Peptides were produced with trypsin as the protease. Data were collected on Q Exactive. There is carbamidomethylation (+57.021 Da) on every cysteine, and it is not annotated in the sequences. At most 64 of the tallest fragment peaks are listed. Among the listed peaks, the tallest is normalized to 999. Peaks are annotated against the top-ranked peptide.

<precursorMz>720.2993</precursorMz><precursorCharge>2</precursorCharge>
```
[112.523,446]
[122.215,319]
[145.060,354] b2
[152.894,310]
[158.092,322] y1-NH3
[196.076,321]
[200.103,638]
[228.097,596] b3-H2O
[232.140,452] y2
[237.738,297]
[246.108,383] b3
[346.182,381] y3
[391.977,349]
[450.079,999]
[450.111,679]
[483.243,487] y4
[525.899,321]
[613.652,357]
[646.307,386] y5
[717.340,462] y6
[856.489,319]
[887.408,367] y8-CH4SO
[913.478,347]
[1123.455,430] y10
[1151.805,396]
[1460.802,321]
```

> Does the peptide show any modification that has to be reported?
Yes (oxidation on M8).

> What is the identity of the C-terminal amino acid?
The residue is arginine (R).

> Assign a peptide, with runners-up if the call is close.
SGTAGDSM[+15.9949]AYHNGR
How sure: confident, 99%
Competing matches: none